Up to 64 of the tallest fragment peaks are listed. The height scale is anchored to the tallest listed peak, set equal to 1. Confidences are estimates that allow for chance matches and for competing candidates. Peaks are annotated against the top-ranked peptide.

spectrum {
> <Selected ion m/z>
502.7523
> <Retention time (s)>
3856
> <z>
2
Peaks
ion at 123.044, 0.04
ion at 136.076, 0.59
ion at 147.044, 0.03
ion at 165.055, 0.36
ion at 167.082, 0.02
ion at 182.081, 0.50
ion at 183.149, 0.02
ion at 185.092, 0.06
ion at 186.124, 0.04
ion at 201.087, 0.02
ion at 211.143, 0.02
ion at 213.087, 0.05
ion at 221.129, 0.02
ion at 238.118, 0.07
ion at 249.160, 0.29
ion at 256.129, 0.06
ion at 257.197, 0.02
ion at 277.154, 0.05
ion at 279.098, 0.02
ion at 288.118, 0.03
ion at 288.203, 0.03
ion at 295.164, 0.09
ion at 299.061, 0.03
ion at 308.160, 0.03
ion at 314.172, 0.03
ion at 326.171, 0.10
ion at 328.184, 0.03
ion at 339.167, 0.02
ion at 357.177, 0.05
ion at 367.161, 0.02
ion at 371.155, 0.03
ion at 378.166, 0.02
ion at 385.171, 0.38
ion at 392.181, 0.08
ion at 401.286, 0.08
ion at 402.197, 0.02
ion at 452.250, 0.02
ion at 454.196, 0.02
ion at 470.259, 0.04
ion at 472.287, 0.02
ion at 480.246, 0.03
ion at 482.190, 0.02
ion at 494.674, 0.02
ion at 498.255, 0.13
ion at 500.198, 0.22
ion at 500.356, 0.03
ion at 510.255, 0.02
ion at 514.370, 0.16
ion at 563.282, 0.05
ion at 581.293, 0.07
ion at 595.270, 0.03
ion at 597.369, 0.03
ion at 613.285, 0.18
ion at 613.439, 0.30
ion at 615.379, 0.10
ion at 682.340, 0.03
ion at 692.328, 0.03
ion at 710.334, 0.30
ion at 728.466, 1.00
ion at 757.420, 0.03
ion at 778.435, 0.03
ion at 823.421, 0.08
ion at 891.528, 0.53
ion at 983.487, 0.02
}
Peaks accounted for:
imm. Y	136.08
y1	182.08
int PSAE	385.17
b7	710.33
int PSAEL	498.26
b3	326.17
y2	295.16
b8	823.42
b6	581.29
int PSA-18	238.12
int PSA	256.13
a2	185.09
b6-18	563.28
y2-18	277.15
b2	213.09
a7	682.34
b3-18	308.16
int SAE	288.12
b7-18	692.33
int AEL	314.17
b5	510.26
Match: DPLPSAELY [99%]
Modifications: none
Formula: C46H69N9O16
Calculated mass: 1003.4862 Da
Matched intensity: 40%
Protein match: Probable bifunctional dTTP/UTP pyrophosphatase/methyltransferase protein (ASMTL, O95671)
Location: 513-521
Protein's organism: Homo sapiens
Observed mass: 1003.490 Da

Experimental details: The sample derives from Homo sapiens. Sample details: strain: C1R.B*35:01; material: B-lymphoblastoid cells; genotype: transfected with HLA-B*35:01; treatment: uninfected; extract: HLA class I peptides immunopurified with W6/32 antibody; fraction: pool 8. There was no protease digestion in this experiment. Acquired on Q Exactive.